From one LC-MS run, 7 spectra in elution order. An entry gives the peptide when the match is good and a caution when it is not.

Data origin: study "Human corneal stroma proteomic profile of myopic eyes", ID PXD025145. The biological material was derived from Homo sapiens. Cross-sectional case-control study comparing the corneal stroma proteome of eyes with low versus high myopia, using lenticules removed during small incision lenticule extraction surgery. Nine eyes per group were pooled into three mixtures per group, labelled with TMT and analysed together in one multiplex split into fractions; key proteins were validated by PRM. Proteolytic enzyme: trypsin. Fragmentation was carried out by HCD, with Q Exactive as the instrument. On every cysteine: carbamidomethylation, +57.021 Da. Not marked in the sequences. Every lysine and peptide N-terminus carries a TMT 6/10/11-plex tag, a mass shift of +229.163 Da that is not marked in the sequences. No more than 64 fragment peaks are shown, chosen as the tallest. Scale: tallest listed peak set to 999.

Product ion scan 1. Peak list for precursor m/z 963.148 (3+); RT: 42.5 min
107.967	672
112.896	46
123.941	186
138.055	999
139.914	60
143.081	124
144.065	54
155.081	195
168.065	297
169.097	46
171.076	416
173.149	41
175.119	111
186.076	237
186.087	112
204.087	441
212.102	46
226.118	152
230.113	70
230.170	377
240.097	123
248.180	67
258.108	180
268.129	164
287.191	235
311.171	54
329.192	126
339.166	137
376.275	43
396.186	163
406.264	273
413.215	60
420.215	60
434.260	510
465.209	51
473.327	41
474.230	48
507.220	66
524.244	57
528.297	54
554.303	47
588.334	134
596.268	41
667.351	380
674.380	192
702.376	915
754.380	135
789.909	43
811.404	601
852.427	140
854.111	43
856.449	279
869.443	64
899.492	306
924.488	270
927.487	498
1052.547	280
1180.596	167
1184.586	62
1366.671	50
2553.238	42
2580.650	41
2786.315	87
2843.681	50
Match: GFPGNPGAP[+15.9949]GSP[+15.9949]GPAGQQGAIGSP[+15.9949]GPAGPR 70%; other 30%
Observed mass: 2886.422 Da
Matched peaks: 175.119 = y1 | 329.192 = y3 | 554.303 = y6 | 667.351 = y7 | 754.380 = y8 | 811.404 = y9 | 924.488 = y10 | 1052.547 = y12 | 1180.596 = y13 | 852.427 = y19^2 | 287.191 = b1 | 434.260 = b2 | 588.334 = b4 | 702.376 = b5 | 856.449 = b7 | 927.487 = b8 | 1184.586 = b11 | 406.264 = a2 | 674.380 = a5 | 899.492 = a8 | 143.081 = int P[+15.9949]G-CO | 155.081 = int PG | 169.097 = int PA | 171.076 = int P[+15.9949]G | 186.087 = int GQ | 212.102 = int NP | 226.118 = int PGA | 240.097 = int P[+15.9949]GS-H2O | 258.108 = int P[+15.9949]GS | 268.129 = int P[+15.9949]GP | 339.166 = int PGAP[+15.9949] | 396.186 = int PGAP[+15.9949]G | 524.244 = int P[+15.9949]GPAGQ | 230.170 = cleaved tag

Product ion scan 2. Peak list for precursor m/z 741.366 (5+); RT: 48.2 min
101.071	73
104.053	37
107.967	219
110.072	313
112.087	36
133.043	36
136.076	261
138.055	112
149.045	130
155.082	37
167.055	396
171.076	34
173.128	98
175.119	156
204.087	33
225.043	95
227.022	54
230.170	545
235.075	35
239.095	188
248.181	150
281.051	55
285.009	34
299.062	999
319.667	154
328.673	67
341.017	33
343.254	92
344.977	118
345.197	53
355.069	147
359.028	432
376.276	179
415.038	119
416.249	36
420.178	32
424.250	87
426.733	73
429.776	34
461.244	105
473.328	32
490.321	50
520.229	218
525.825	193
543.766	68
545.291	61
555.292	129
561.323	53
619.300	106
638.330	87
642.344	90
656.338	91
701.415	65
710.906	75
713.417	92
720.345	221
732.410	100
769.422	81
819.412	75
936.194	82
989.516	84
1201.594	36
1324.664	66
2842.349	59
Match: HGMTLTSM[+15.9949]YQNSNIQIHHYPNGIVTVNCAR picked at isotope +1 45%; HGMTLTSM[+15.9949]YQNSNIQIHHYPN[+0.9840]GIVTVNCAR 30%; HGMTLTSMYQNSNIQIHHYP[+15.9949]NGIVTVNCAR picked at isotope +1 10%; other 15%
Protein: Transforming growth factor-beta-induced protein ig-h3 (TGFBI, Q15582); Taxon: Homo sapiens; Observed mass: 3701.794 Da (M+1 peak)
Matched peaks, assuming the first: 175.119 = y1 | 520.229 = y4 | 619.300 = y5 | 720.345 = y6 | 819.412 = y7 | 989.516 = y9 | 424.250 = b2 | 555.292 = b3 | 656.338 = b4 | 328.673 = b4^2 | 769.422 = b5 | 638.330 = b4-H2O | 319.667 = b4-H2O^2 | 426.733 = b6-H2O^2 | 543.766 = b8-H2O^2 | 101.071 = immonium Q | 104.053 = immonium M | 110.072 = immonium H | 112.087 = immonium R-NH3 | 133.043 = immonium C(cam) | 136.076 = immonium Y | 230.170 = cleaved tag

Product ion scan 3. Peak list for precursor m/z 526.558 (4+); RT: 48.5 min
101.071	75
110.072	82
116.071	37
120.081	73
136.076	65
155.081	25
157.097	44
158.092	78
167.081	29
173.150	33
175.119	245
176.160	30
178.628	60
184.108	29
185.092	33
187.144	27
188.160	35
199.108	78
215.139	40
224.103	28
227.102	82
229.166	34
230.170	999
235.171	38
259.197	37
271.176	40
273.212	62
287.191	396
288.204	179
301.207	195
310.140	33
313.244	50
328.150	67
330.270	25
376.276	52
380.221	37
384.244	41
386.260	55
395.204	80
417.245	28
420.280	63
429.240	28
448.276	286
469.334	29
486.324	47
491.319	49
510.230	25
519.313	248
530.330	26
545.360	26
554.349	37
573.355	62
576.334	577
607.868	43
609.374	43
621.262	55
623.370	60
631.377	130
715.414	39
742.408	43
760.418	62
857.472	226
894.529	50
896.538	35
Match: AFAGPSQKPETIELR picked at isotope +1 99%
Modified residues: only the fixed ones; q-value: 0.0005; Protein: Thrombospondin-4 (THBS4, P35443); Taxon: Homo sapiens; Observed mass: 2102.203 Da (M+1 peak)
Matched peaks: 175.119 = y1 | 288.204 = y2 | 417.245 = y3 | 530.330 = y4 | 631.377 = y5 | 857.472 = y7 | 429.240 = y7^2 | 607.868 = y8^2 | 715.414 = y10^2 | 301.207 = b1 | 448.276 = b2 | 519.313 = b3 | 576.334 = b4 | 760.418 = b6 | 623.370 = b8^2 | 158.092 = y1-NH3 | 271.176 = y2-NH3 | 742.408 = b6-H2O | 273.212 = a1 | 420.280 = a2 | 491.319 = a3 | 155.081 = int GP | 157.097 = int PS-CO | 167.081 = int PS-H2O | 185.092 = int PS | 187.144 = int TI-CO | 199.108 = int PE-CO | 215.139 = int TI | 227.102 = int PE | 310.140 = int PET-H2O | 328.150 = int PET | 486.324 = int QK | 573.355 = int SQK | 101.071 = immonium Q | 120.081 = immonium F | 230.170 = cleaved tag

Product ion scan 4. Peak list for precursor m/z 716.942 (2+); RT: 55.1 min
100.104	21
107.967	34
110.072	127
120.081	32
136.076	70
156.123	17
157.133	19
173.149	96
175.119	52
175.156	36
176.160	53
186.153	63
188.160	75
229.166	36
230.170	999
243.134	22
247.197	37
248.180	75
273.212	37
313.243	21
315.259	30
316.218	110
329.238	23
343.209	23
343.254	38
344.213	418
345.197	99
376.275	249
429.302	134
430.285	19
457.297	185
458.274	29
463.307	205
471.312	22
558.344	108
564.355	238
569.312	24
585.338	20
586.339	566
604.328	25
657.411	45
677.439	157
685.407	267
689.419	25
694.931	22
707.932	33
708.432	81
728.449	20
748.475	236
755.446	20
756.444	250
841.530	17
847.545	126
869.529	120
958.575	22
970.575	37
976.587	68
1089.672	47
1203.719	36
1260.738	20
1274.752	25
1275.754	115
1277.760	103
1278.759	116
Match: NLQ[+0.9840]VALTSK 99%
Modified residues: deamidation on Q3; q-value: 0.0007; Protein: Collagen alpha-3(VI) chain (COL6A3, P12111); Taxon: Homo sapiens; Observed mass: 1431.869 Da
Matched peaks: 376.275 = y1 | 463.307 = y2 | 564.355 = y3 | 677.439 = y4 | 748.475 = y5 | 847.545 = y6 | 976.587 = y7 | 1089.672 = y8 | 344.213 = b1 | 457.297 = b2 | 586.339 = b3 | 685.407 = b4 | 756.444 = b5 | 869.529 = b6 | 970.575 = b7 | 958.575 = y7-H2O | 569.312 = b3-NH3 | 316.218 = a1 | 429.302 = a2 | 558.344 = a3 | 657.411 = a4 | 728.449 = a5 | 841.530 = a6 | 707.932 = precursor-H2O^2 | 708.432 = precursor-NH3^2 | 243.134 = int LQ[+0.9840] | 230.170 = cleaved tag

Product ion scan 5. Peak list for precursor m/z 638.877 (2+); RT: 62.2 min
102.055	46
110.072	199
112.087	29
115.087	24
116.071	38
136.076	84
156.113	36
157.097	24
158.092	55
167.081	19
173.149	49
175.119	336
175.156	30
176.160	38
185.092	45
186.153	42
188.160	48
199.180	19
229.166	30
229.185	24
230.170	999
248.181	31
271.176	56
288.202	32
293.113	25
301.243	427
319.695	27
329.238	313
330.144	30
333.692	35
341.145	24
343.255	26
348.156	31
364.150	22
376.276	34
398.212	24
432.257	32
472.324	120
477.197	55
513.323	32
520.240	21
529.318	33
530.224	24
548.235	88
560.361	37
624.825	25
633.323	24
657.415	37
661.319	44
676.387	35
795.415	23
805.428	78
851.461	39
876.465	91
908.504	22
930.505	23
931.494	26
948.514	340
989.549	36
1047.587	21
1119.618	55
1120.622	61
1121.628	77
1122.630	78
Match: VPSYQ[+0.9840]ALLR 99%
Modified residues: deamidation on Q5; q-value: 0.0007; Protein: Collagen alpha-1(VI) chain (COL6A1, P12109); Taxon: Homo sapiens; Observed mass: 1275.739 Da
Matched peaks: 175.119 = y1 | 288.202 = y2 | 472.324 = y4 | 851.461 = y7 | 948.514 = y8 | 329.238 = b1 | 513.323 = b3 | 676.387 = b4 | 805.428 = b5 | 876.465 = b6 | 989.549 = b7 | 158.092 = y1-NH3 | 271.176 = y2-NH3 | 930.505 = y8-H2O | 931.494 = y8-NH3 | 301.243 = a1 | 157.097 = int PS-CO | 167.081 = int PS-H2O | 185.092 = int PS | 293.113 = int YQ[+0.9840] | 330.144 = int PSY-H2O | 348.156 = int PSY | 364.150 = int YQ[+0.9840]A | 477.197 = int PSYQ[+0.9840] | 548.235 = int PSYQ[+0.9840]A | 661.319 = int PSYQ[+0.9840]AL | 112.087 = immonium R-NH3 | 136.076 = immonium Y | 230.170 = cleaved tag

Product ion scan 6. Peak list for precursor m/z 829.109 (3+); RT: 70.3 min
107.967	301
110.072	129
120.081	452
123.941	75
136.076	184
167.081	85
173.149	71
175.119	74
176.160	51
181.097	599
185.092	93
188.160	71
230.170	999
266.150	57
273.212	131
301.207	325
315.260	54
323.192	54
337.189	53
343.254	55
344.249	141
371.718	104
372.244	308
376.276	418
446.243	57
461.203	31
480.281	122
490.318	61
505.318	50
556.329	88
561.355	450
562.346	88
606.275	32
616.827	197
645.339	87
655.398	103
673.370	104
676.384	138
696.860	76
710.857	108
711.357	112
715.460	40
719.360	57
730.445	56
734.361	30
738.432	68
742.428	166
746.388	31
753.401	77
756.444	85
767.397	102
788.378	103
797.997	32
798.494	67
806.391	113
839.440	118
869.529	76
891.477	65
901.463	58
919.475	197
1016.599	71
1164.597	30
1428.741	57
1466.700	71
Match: ITFRPDSADGMLLYN[+0.9840]GQK 90%; ITFRPDSADGMLLYNGQ[+0.9840]K 10%
The site of the modification is ambiguous.
Modified residues: deamidation on N15; Protein: Basement membrane-specific heparan sulfate proteoglycan core protein (HSPG2, P98160); Taxon: Homo sapiens; Observed mass: 2484.305 Da
Matched peaks, assuming the first: 376.276 = y1 | 561.355 = y3 | 676.384 = y4 | 839.440 = y5 | 343.254 = b1 | 480.281 = b6^2 | 616.827 = b9^2 | 645.339 = b10^2 | 710.857 = b11^2 | 767.397 = b12^2 | 730.445 = b4-NH3 | 315.260 = a1 | 120.081 = immonium F | 136.076 = immonium Y | 230.170 = cleaved tag | 711.357 = b11^2 13C

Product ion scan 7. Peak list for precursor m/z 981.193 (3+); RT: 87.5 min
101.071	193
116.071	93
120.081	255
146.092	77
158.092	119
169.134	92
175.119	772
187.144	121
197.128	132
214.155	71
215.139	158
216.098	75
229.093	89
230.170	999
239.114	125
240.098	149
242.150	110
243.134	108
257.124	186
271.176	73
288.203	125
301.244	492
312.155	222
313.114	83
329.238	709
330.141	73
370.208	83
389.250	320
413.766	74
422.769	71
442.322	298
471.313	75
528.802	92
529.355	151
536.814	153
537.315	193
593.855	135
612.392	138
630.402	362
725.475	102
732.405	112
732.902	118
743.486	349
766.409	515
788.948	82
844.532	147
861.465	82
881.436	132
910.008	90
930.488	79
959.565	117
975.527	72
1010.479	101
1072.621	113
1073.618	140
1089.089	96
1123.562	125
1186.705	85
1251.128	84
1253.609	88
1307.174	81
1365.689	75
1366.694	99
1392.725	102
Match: VISTITNNIQQIIEIEDTFETLR with a sodium ion in place of a proton (+21.982 Da) (unlocalised) 90%
Protein: Transforming growth factor-beta-induced protein ig-h3 (TGFBI, Q15582); Taxon: Homo sapiens; Observed mass: 2940.557 Da
Matched peaks: 175.119 = y1 | 288.203 = y2 | 389.250 = y3 | 766.409 = y6 | 881.436 = y7 | 1010.479 = y8 | 1123.562 = y9 | 1307.174 = y22^2 | 329.238 = b1 | 442.322 = b2 | 529.355 = b3 | 630.402 = b4 | 743.486 = b5 | 844.532 = b6 | 1072.621 = b8 | 158.092 = y1-NH3 | 271.176 = y2-NH3 | 612.392 = b4-H2O | 725.475 = b5-H2O | 301.244 = a1 | 975.527 = precursor-NH3^3 | 187.144 = int TI-CO | 197.128 = int TI-H2O | 214.155 = int IQ-CO | 215.139 = int TI | 216.098 = int TN | 229.093 = int NN | 242.150 = int IQ | 243.134 = int IE | 257.124 = int QQ | 330.141 = int TNN | 370.208 = int IQQ | 101.071 = immonium Q | 120.081 = immonium F | 230.170 = cleaved tag | 1073.618 = b8 13C